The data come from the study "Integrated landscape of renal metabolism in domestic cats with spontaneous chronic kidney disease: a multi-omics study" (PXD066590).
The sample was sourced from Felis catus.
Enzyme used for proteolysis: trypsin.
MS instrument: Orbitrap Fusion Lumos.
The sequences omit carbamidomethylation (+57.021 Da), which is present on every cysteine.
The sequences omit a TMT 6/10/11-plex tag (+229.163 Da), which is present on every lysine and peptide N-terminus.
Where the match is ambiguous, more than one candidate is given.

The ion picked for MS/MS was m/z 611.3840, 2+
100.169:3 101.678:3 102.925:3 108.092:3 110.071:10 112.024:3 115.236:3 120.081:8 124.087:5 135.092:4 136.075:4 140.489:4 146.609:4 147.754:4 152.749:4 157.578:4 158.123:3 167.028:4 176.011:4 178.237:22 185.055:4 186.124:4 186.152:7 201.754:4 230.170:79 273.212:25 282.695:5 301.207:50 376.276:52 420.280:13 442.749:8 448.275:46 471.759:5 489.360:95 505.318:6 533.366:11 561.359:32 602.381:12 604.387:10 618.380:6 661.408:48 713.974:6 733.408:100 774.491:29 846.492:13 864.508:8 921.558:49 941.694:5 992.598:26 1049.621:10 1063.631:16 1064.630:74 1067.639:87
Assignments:
- y1, 376.276
- y2, 489.360
- y3, 604.387
- y4, 661.408
- y5, 774.491
- y6, 921.558
- b1, 301.207
- b2, 448.275
- b3, 561.359
- b4, 618.380
- b5, 733.408
- b6, 846.492
- a1, 273.212
- a2, 420.280
- a3, 533.366
- parent-H2O^2, 602.381
- imm(F), 120.081
- tag ion, 230.170
Assignment: AFIGDIK
Probability correct: 99%
Lower-ranked matches: none
Calculated monoisotopic mass: 1220.7535 Da
Share of listed intensity explained: 65%
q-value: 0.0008